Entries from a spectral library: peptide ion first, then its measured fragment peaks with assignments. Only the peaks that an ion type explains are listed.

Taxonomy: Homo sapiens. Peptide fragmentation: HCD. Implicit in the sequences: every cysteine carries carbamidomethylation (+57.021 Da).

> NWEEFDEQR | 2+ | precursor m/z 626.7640
120.08 <5> (F immonium)
159.09 <18> (W immonium)
175.12 <7> (y1)
273.13 <63> (a2)
283.12 <8> (b2-H2O)
284.10 <17> (b2-NH3)
286.15 <3> (y2-NH3)
301.13 <23> (b2)
303.18 <16> (y2)
316.13 <3> (int WE)
392.14 <1> (int EFD)
413.14 <4> (b3-NH3)
414.21 <3> (y3-H2O)
430.17 <13> (b3)
432.22 <17> (y3)
529.24 <1> (y4-H2O)
547.25 <15> (y4)
561.23 <2> (y8-NH3²⁺)
618.25 <5> (p-NH3²⁺)
694.31 <34> (y5)
805.34 <7> (y6-H2O)
823.36 <51> (y6)
934.39 <17> (y7-H2O)
952.40 <100> (y7)
1138.48 <1> (y8)
P(correct): 99%

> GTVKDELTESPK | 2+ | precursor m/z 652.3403
101.11 <2> (K immonium)
129.10 <85> (y1-H2O)
131.08 <6> (a2)
141.07 <2> (b2-H2O)
147.11 <9> (y1)
159.08 <11> (b2)
201.12 <2> (int TV)
226.15 <10> (y2-H2O)
228.17 <12> (int VK)
240.13 <28> (b3-H2O)
244.17 <59> (y2)
258.15 <2> (b3)
313.19 <2> (y3-H2O)
331.20 <33> (y3)
368.23 <4> (b4-H2O)
386.24 <2> (b4)
460.24 <7> (y4)
483.26 <5> (b5-H2O)
486.26 <1> (int KDEL)
501.27 <11> (b5)
515.26 <6> (y9-NH3²⁺)
523.77 <43> (y9²⁺)
561.29 <11> (y5)
573.31 <23> (y10²⁺)
623.83 <5> (y11²⁺)
643.33 <100> (p-H2O²⁺)
674.37 <12> (y6)
725.38 <2> (b7-H2O)
743.39 <5> (b7)
803.41 <21> (y7)
826.44 <2> (b8-H2O)
844.44 <4> (b8)
900.43 <5> (y8-H2O)
901.43 <5> (y8-H2O iso1)
918.44 <72> (y8)
955.47 <2> (b9-H2O)
973.49 <8> (b9)
1042.50 <6> (b10-H2O)
1046.54 <45> (y9)
1060.52 <11> (b10)
1145.60 <7> (y10)
P(correct): 99%